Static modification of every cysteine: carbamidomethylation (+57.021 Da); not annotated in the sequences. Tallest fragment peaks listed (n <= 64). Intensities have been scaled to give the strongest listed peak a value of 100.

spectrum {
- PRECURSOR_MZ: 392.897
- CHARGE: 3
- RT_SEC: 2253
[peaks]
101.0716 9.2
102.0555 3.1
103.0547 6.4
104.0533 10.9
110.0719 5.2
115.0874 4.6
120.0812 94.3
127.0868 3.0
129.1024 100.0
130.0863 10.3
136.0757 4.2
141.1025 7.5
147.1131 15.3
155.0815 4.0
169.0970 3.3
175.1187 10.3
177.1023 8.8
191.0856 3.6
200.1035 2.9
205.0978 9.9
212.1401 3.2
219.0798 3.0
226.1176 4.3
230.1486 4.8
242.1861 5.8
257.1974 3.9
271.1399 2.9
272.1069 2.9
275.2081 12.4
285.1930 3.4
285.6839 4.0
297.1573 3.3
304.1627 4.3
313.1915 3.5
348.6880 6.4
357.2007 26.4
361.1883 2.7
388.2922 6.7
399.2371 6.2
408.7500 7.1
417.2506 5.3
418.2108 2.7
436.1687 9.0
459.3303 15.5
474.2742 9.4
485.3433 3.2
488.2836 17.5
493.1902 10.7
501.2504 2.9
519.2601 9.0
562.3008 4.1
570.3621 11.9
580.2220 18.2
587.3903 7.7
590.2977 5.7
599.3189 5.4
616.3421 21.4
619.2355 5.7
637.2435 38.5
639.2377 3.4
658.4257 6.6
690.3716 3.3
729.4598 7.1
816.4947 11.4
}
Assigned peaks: 147.11 -> y1, 275.21 -> y2, 388.29 -> y3, 459.33 -> y4, 587.39 -> y5, 658.43 -> y6, 729.46 -> y7, 816.49 -> y8, 408.75 -> y8++, 474.27 -> y9++, 230.15 -> b2, 361.19 -> b3, 519.26 -> b5, 590.30 -> b6, 129.10 -> y1-H2O, 130.09 -> y1-NH3, 257.20 -> y2-H2O, 570.36 -> y5-NH3, 285.68 -> y5-NH3++, 212.14 -> b2-H2O, 501.25 -> b5-H2O, 562.30 -> a6, 271.14 -> int AAQ, 418.21 -> int KMSA, 101.07 -> immonium Q, 104.05 -> immonium M
Candidates:
  TKMSAAQALKK | near certain
Modified residues: none
Formula: C50H93N15O15S
Theoretical neutral mass: 1175.6696 Da
Protein match: Plectin (PLEC, Q15149)
Species: Homo sapiens

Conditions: Species of origin: Homo sapiens. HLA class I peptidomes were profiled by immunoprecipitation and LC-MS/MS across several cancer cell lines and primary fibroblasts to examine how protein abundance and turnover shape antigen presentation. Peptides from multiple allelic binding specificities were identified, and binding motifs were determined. Fragmented by HCD.